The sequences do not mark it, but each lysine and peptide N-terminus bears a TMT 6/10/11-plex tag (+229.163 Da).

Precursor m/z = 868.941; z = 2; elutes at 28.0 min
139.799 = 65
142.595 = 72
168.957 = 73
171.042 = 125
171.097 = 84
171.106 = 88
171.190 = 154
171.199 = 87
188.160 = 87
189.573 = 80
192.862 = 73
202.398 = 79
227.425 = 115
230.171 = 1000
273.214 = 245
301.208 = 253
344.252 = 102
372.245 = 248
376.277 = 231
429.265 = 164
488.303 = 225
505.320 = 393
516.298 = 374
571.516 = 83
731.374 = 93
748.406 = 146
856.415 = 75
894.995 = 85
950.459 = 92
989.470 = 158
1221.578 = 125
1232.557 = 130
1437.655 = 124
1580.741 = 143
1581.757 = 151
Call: AAGSPSSSDQDEK
Assignment confidence: secure, 99%
Chemical formula: C65[13C]8H119N17[15N]2O29; Backbone bonds with an ion: 8 of 12; Source protein: Protein PRRC2C (PRRC2C, Q9Y520); Residues: 184-196; Species: Homo sapiens; Neutral mass: 1735.867 Da; Order not fixed by the main ion series: P5-S7, S8-D9, Q10-D11
Identified fragments: y1 (376.277), y2 (505.320), y4 (748.406), y6 (950.459), y9 (1221.578), b1 (301.208), b2 (372.245), b3 (429.265), b4 (516.298), b9 (989.470), b11 (1232.557), y4-NH3 (731.374), a1 (273.214), a2 (344.252), a4 (488.303), whole tag (230.171)

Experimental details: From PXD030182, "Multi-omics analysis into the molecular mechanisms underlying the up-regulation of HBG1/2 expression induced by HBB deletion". Sample species: Homo sapiens. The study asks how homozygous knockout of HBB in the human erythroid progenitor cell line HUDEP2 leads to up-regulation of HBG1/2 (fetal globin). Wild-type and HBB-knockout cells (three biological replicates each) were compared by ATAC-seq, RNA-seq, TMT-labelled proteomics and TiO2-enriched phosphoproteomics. The sample: strain: HUDEP2; material: cells; mixed conditions: wild type and HBB knockout. The protein sample was treated with trypsin for digestion. Instrument: LTQ Orbitrap; fragmentation: HCD.